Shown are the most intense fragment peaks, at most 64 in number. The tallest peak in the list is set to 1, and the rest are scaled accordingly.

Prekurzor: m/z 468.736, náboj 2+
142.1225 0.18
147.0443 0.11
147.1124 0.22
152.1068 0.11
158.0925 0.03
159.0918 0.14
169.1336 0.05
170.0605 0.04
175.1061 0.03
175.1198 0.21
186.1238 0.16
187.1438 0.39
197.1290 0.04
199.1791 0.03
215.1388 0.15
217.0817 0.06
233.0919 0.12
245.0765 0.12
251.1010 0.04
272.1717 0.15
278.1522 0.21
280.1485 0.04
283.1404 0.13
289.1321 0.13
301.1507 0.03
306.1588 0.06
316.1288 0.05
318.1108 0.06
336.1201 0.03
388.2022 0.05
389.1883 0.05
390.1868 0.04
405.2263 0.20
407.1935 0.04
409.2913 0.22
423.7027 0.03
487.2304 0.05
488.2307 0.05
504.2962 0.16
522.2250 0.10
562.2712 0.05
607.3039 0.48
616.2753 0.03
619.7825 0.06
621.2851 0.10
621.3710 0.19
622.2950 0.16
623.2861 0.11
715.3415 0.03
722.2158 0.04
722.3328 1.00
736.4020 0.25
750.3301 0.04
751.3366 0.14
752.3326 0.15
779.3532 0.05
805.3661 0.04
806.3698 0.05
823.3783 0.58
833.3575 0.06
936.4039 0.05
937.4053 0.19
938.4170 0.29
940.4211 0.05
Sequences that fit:
- LTDCVVMR 0.99
Modified residues: none
Chemical formula: C38H69N11O12S2
Intensity explained: 44%
Bonds covered: 7 of 7
Observed mass: 935.457 Da
Stretches of unproven order: none
Peak identities:
y1 175.1198
y2 306.1588
y3 405.2263
y4 504.2962
y5 607.3039
y6 722.3328
y7 823.3783
b2 215.1388
y1-NH3 158.0925
y2-NH3 289.1321
y3-NH3 388.2022
y7-H2O 805.3661
b2-H2O 197.1290
a2 187.1438
int(TD) 217.0817
int(DCV) 318.1108
Probable second peptide in the scan: YDGKWEVDEMK/3 at m/z 467.21, with y1 147.1124, y2 278.1522, b3 336.1201, y3 407.1935, y4 522.2250, y6 750.3301

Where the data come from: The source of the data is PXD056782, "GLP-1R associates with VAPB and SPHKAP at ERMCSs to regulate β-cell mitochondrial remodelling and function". The specimen is from Rattus norvegicus. Proteolysis: trypsin. Mass spectrometer: Q Exactive. Fragmentation method: HCD.